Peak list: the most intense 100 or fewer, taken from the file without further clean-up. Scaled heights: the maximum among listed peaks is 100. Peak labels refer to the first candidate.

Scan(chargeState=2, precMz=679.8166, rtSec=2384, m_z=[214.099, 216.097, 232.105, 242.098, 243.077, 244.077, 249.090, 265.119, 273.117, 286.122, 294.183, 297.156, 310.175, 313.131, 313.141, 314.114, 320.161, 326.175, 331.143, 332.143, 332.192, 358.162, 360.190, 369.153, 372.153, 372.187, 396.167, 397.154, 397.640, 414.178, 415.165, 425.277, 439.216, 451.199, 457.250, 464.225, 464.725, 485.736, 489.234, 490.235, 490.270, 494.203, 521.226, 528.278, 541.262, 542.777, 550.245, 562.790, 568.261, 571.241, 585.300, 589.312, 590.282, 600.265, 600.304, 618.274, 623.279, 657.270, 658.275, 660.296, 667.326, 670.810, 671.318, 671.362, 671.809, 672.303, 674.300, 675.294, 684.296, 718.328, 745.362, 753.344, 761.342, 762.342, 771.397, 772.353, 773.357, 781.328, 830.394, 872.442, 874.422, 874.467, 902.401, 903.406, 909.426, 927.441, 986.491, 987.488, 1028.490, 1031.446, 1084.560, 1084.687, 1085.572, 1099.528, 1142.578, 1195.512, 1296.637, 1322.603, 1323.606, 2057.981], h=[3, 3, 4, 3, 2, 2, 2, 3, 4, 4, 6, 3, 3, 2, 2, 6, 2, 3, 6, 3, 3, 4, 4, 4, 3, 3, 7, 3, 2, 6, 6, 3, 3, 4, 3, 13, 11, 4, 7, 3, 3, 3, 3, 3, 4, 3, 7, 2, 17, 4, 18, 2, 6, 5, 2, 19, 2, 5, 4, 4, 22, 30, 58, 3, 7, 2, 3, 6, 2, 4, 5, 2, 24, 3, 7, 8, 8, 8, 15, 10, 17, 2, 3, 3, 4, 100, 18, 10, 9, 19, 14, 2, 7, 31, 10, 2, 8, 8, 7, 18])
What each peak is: 310.18 y2+ +YK, 439.22 y3+ +E, 568.26 y4+ +E, 667.33 y5+ +V, 830.39 y6+ +Y, 927.44 y7+ +P, 464.23 y7++, 1028.49 y8+ +T, 1099.53 y9+ +A, 331.14 b3+ +QMA, 550.25 y4-H2O+, 909.43 y7-H2O+, 541.26 y9-H2O++, 242.10 b2-H2O+, 243.08 b2-NH3+, 313.13 b3-H2O+, 314.11 b3-NH3+, 414.18 b4-H2O+, 415.17 b4-NH3+, 674.30 b6-H2O+, 902.40 b8-H2O+, 1031.45 b9-H2O+, 670.81 precursor-H2O++, 358.16 internal-VEE, 360.19 internal-PYV, 489.23 internal-PYVE, 521.23 internal-YVEE, 618.27 internal-PYVEE, 332.14 b3+ isotope, 464.73 y7++ isotope, 490.24 internal-PYVE isotope, 903.41 b8-H2O+ isotope
Candidates, best first:
1. QMATPYVEEYK 99%
Chemical formula: C61H91N13O20S
Calculated mass: 1357.6224 Da
Explained intensity: 46%
Source protein: Apolipoprotein A-Ib (apoa1b, A0A8C9ZIM2)
Position in protein: 201-211
Stretches of unproven order: Q1-M2, Y10-K11
Another precursor seems to contribute: NTGVNTVSGAYFK (2+), giving 216.10 b2+, 273.12 b3+, 372.19 b4+, 528.28 y4+, 585.30 y5+, 771.40 y7+, 986.49 y9+, 1142.58 y11+

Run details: The digesting enzyme was trypsin. These spectra were measured on timsTOF Pro.